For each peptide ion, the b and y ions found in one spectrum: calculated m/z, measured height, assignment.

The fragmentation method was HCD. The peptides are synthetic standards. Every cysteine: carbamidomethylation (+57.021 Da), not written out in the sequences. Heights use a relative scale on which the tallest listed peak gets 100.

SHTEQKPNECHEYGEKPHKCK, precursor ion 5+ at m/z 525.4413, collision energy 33
- 147.1128 [4] [y_1]
- 225.0982 [100] [b_2]
- 286.6523 [2] [y_4^2]
- 307.1435 [17] [y_2]
- 326.1459 [11] [b_3]
- 335.1787 [19] [y_5^2]
- 351.1649 [4] [b_9^3]
- 399.2262 [11] [y_6^2]
- 404.7010 [2] [b_7^2]
- 450.1948 [7] [b_11^3]
- 455.1885 [13] [b_4]
- 471.5628 [5] [y_11^3]
- 492.2582 [23] [y_8^2]
- 524.9064 [12] [y_12^3]
- 526.2438 [36] [b_9^2]
- 572.2973 [7] [y_4]
- 573.7899 [43] [y_9^2]
- 583.2471 [15] [b_5]
- 605.9349 [7] [y_14^3]
- 606.2591 [14] [b_10^2]
- 609.5848 [3] [b_15^3]
- 638.2858 [79] [y_15^3]
- 652.2831 [3] [b_16^3]
- 669.3501 [32] [y_5]
- 674.7886 [9] [b_11^2]
- 680.9841 [7] [y_16^3]
- 706.8406 [7] [y_11^2]
- 711.3420 [4] [b_6]
- 730.3204 [3] [b_18^3]
- 739.3099 [3] [b_12^2]
- 786.8560 [5] [y_12^2]
- 797.4451 [3] [y_6]
- 851.3773 [6] [y_13^2]
- 908.3987 [9] [y_14^2]
- 913.8735 [4] [b_15^2]
- 956.9250 [7] [y_15^2]
- 983.5091 [4] [y_8]

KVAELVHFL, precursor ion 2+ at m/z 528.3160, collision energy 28
- 228.1707 [17] [b_2]
- 279.1703 [39] [y_2]
- 299.2078 [3] [b_3]
- 389.2345 [94] [b_7^2]
- 416.2292 [52] [y_3]
- 428.2504 [4] [b_4]
- 462.7687 [37] [b_8^2]
- 515.2977 [12] [y_4]
- 541.3344 [7] [b_5]
- 628.3817 [10] [y_5]
- 640.4028 [37] [b_6]
- 757.4243 [11] [y_6]
- 777.4617 [61] [b_7]
- 828.4614 [100] [y_7]
- 927.5298 [47] [y_8]

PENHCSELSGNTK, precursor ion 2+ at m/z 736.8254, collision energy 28
- 147.1128 [14] [y_1]
- 227.1026 [11] [b_2]
- 248.1605 [22] [y_2]
- 341.1456 [24] [b_3]
- 362.2034 [4] [y_3]
- 419.2249 [21] [y_4]
- 478.2045 [27] [b_4]
- 506.2569 [32] [y_5]
- 566.7562 [20] [y_10^2]
- 613.2488 [11] [b_11^2]
- 619.3409 [22] [y_6]
- 623.7776 [100] [y_11^2]
- 638.2351 [17] [b_5]
- 663.7726 [19] [b_12^2]
- 688.2990 [26] [y_12^2]
- 748.3835 [10] [y_7]
- 835.4156 [37] [y_8]
- 854.3098 [21] [b_7]
- 967.3938 [28] [b_8]
- 995.4462 [58] [y_9]
- 1054.4258 [13] [b_9]
- 1111.4473 [9] [b_10]
- 1132.5051 [25] [y_10]
- 1225.4902 [16] [b_11]
- 1246.5481 [14] [y_11]
- 1326.5380 [4] [b_12]

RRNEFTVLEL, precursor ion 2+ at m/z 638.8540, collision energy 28
- 132.1019 [9] [y_1]
- 261.1445 [7] [y_2]
- 313.2095 [3] [b_2]
- 352.1854 [5] [b_5^2]
- 374.2286 [4] [y_3]
- 402.7092 [22] [b_6^2]
- 427.2524 [7] [b_3]
- 452.2434 [43] [b_7^2]
- 508.7854 [55] [b_8^2]
- 556.2950 [5] [b_4]
- 573.3067 [100] [b_9^2]
- 703.3634 [1] [b_5]
- 903.4796 [10] [b_7]
- 1016.5636 [7] [b_8]
- 1145.6062 [2] [b_9]

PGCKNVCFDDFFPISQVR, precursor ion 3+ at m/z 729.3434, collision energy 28
- 155.0815 [1] [b_2]
- 175.1190 [2] [y_1]
- 274.1874 [1] [y_2]
- 315.1122 [2] [b_3]
- 350.2110 [32] [y_6^2]
- 402.2459 [2] [y_3]
- 408.6782 [1] [b_7^2]
- 423.7452 [9] [y_7^2]
- 443.2071 [2] [b_4]
- 482.2124 [1] [b_8^2]
- 489.2780 [11] [y_4]
- 539.7259 [7] [b_9^2]
- 557.2501 [2] [b_5]
- 597.2393 [22] [b_10^2]
- 602.3621 [7] [y_5]
- 656.3185 [5] [b_6]
- 670.7736 [13] [b_11^2]
- 699.4148 [100] [y_6]
- 744.3077 [5] [b_12^2]
- 792.8342 [1] [b_13^2]
- 816.3491 [2] [b_7]
- 846.4832 [16] [y_7]
- 872.4116 [1] [y_14^2]
- 936.4591 [1] [y_15^2]
- 963.4175 [1] [b_8]
- 993.5516 [5] [y_8]
- 1016.4744 [1] [y_16^2]
- 1044.9851 [1] [y_17^2]
- 1078.4445 [1] [b_9]
- 1108.5786 [3] [y_9]
- 1193.4714 [3] [b_10]
- 1223.6055 [3] [y_10]
- 1340.5398 [5] [b_11]
- 1370.6740 [1] [y_11]
- 1487.6083 [5] [b_12]

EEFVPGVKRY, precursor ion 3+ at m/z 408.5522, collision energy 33
- 182.0812 [1] [y_1]
- 259.0925 [1] [b_2]
- 283.1765 [1] [y_4^2]
- 311.6872 [6] [y_5^2]
- 338.1823 [2] [y_2]
- 360.2136 [100] [y_6^2]
- 409.7478 [6] [y_7^2]
- 466.2773 [7] [y_3]
- 483.2820 [1] [y_8^2]
- 565.3456 [7] [y_4]
- 622.3671 [35] [y_5]
- 719.4199 [38] [y_6]
- 818.4883 [1] [y_7]

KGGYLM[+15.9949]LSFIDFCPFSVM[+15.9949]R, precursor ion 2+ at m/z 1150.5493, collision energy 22
- 175.1190 [17] [y_1]
- 519.2925 [28] [b_5]
- 752.3760 [29] [y_6]
- 779.4120 [28] [b_7]
- 866.4440 [22] [b_8]
- 912.4066 [27] [y_7]
- 1013.5125 [18] [b_9]
- 1057.9911 [18] [y_17^2]
- 1059.4750 [100] [y_8]
- 1126.5966 [37] [b_10]
- 1174.5020 [57] [y_9]
- 1241.6234 [89] [b_11]
- 1287.5861 [26] [y_10]
- 1388.6919 [18] [b_12]
- 1434.6544 [22] [y_11]
- 1521.6865 [41] [y_12]
- 1634.7705 [13] [y_13]
- 1781.8059 [14] [y_14]

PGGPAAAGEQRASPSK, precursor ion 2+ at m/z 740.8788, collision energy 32
- 147.1128 [33] [y_1]
- 155.0815 [34] [b_2]
- 212.1030 [49] [b_3]
- 331.1976 [55] [y_3]
- 380.1928 [34] [b_5]
- 451.2299 [81] [b_6]
- 522.2671 [33] [b_7]
- 575.7836 [20] [b_13^2]
- 635.3309 [80] [y_13^2]
- 663.8417 [81] [y_14^2]
- 667.8260 [24] [b_15^2]
- 692.3524 [38] [y_15^2]
- 773.4265 [31] [y_7]
- 959.4905 [67] [y_9]
- 1030.5276 [100] [y_10]
- 1101.5647 [65] [y_11]
- 1150.5599 [32] [b_13]

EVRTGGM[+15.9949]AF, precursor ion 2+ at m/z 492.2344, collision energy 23
- 166.0863 [100] [y_1]
- 229.1183 [7] [b_2]
- 237.1234 [71] [y_2]
- 374.1763 [50] [b_7^2]
- 384.1588 [3] [y_3]
- 385.2194 [9] [b_3]
- 409.6949 [67] [b_8^2]
- 427.7131 [1] [y_8^2]
- 441.1802 [2] [y_4]
- 486.2671 [3] [b_4]
- 498.2017 [1] [y_5]
- 543.2885 [4] [b_5]
- 599.2494 [8] [y_6]
- 600.3100 [6] [b_6]
- 747.3454 [83] [b_7]
- 755.3505 [22] [y_7]
- 818.3825 [100] [b_8]
- 854.4189 [1] [y_8]

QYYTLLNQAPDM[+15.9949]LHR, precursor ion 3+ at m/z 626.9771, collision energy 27
- 175.1190 [7] [y_1]
- 286.6523 [2] [y_4^2]
- 292.1292 [6] [b_2]
- 312.1779 [5] [y_2]
- 392.6922 [32] [y_6^2]
- 428.2107 [10] [y_7^2]
- 455.1925 [3] [b_3]
- 492.2400 [4] [y_8^2]
- 549.2615 [15] [y_9^2]
- 556.2402 [1] [b_4]
- 572.2973 [5] [y_4]
- 605.8035 [28] [y_10^2]
- 662.3455 [21] [y_11^2]
- 669.3243 [9] [b_5]
- 687.3243 [4] [y_5]
- 712.8694 [17] [y_12^2]
- 782.4083 [8] [b_6]
- 784.3770 [100] [y_6]
- 794.4011 [17] [y_13^2]
- 855.4141 [29] [y_7]
- 875.9327 [2] [y_14^2]
- 896.4512 [4] [b_7]
- 983.4727 [6] [y_8]
- 1024.5098 [2] [b_8]
- 1097.5156 [6] [y_9]

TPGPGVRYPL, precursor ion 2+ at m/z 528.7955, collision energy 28
- 132.1019 [1] [y_1]
- 199.1077 [18] [b_2]
- 229.1547 [12] [y_2]
- 256.1292 [9] [b_3]
- 333.1901 [1] [b_7^2]
- 352.7081 [1] [y_6^2]
- 353.1819 [1] [b_4]
- 392.2180 [3] [y_3]
- 401.2345 [40] [y_7^2]
- 410.2034 [1] [b_5]
- 414.7218 [2] [b_8^2]
- 429.7452 [32] [y_8^2]
- 463.2481 [7] [b_9^2]
- 478.2716 [100] [y_9^2]
- 509.2718 [1] [b_6]
- 548.3191 [9] [y_4]
- 647.3875 [4] [y_5]
- 665.3729 [2] [b_7]
- 704.4090 [18] [y_6]
- 801.4617 [27] [y_7]
- 828.4363 [4] [b_8]
- 858.4832 [57] [y_8]
- 925.4890 [1] [b_9]
- 955.5359 [4] [y_9]

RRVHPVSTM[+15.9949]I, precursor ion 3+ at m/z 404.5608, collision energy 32
- 132.1019 [25] [y_1]
- 157.1084 [2] [b_2^2]
- 275.1721 [29] [b_4^2]
- 279.1373 [5] [y_2]
- 323.6984 [14] [b_5^2]
- 373.2326 [47] [b_6^2]
- 416.7487 [48] [b_7^2]
- 467.2725 [100] [b_8^2]
- 540.7902 [19] [b_9^2]
- 549.3369 [14] [b_4]

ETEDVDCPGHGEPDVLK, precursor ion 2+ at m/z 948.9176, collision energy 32
- 147.1128 [36] [y_1]
- 231.0975 [10] [b_2]
- 260.1969 [40] [y_2]
- 359.2653 [30] [y_3]
- 360.1401 [2] [b_3]
- 474.2922 [3] [y_4]
- 475.1671 [25] [b_4]
- 524.7747 [12] [y_10^2]
- 571.3450 [71] [y_5]
- 574.2355 [15] [b_5]
- 604.7900 [28] [y_11^2]
- 662.3035 [15] [y_12^2]
- 689.2625 [13] [b_6]
- 700.3876 [7] [y_6]
- 711.8377 [22] [y_13^2]
- 757.4091 [41] [y_7]
- 769.3512 [22] [y_14^2]
- 819.3228 [3] [b_15^2]
- 833.8725 [12] [y_15^2]
- 849.2931 [7] [b_7]
- 884.3964 [11] [y_16^2]
- 894.4680 [18] [y_8]
- 951.4894 [16] [y_9]
- 1048.5422 [100] [y_10]
- 1140.4263 [13] [b_10]
- 1197.4478 [6] [b_11]
- 1208.5729 [27] [y_11]
- 1323.5997 [42] [y_12]
- 1326.4902 [31] [b_12]
- 1422.6682 [5] [y_13]
- 1537.6952 [8] [y_14]
- 1538.5699 [11] [b_14]
- 1637.6384 [8] [b_15]
- 1750.7224 [2] [b_16]

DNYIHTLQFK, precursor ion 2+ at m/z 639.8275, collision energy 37
- 147.1128 [17] [y_1]
- 230.0771 [100] [b_2]
- 294.1812 [26] [y_2]
- 387.2189 [15] [y_6^2]
- 393.1405 [24] [b_3]
- 422.2398 [10] [y_3]
- 443.7609 [3] [y_7^2]
- 506.2245 [3] [b_4]
- 525.2925 [2] [y_8^2]
- 535.3239 [15] [y_4]
- 582.3140 [2] [y_9^2]
- 636.3715 [23] [y_5]
- 643.2834 [8] [b_5]
- 744.3311 [9] [b_6]
- 773.4304 [36] [y_6]
- 857.4152 [5] [b_7]
- 886.5145 [10] [y_7]
- 985.4738 [3] [b_8]
- 1049.5779 [2] [y_8]